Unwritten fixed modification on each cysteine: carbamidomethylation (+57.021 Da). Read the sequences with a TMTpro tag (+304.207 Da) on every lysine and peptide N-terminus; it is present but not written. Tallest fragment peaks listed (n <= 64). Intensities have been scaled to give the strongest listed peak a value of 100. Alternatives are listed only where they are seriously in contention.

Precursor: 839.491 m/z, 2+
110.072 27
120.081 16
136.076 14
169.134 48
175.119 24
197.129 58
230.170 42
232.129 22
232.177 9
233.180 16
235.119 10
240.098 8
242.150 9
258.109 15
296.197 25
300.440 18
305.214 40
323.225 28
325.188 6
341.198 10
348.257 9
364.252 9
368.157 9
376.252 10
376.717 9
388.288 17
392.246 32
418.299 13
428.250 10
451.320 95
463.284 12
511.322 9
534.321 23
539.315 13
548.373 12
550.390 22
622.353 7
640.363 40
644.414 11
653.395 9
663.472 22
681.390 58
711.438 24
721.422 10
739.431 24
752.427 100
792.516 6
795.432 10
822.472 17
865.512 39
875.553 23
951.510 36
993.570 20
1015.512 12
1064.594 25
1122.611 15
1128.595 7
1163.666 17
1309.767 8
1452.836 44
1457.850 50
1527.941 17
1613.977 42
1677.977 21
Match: SFTVM[Oxidation]ELVK
Reliability: 99%
PTMs: oxidation on M5; Bonds covered: 8 of 8; Species: Homo sapiens; Measured neutral mass: 1676.967 Da; Order not shown by the fragments: none
Ion assignments: 120.08 = immonium F; 305.21 = cleaved tag; 364.25 = a1; 392.25 = b1; 451.32 = y1; 511.32 = a2; 539.32 = b2; 550.39 = y2; 622.35 = b3-H2O; 640.36 = b3; 663.47 = y3; 711.44 = a4; 721.42 = b4-H2O; 739.43 = b4; 792.52 = y4; 822.47 = b5-CH4SO; 875.55 = y5-CH4SO; 951.51 = b6-CH4SO; 1015.51 = b6; 1064.59 = b7-CH4SO; 1128.60 = b7; 1163.67 = b8-CH4SO; 1677.98 = parent

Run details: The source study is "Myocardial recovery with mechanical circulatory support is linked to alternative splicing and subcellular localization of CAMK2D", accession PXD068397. This one is from Homo sapiens. The peptides come from proteins digested with trypsin. Spectra from Q Exactive HF-X. Fragments with a clear isotope pattern were recalculated as singly charged ions.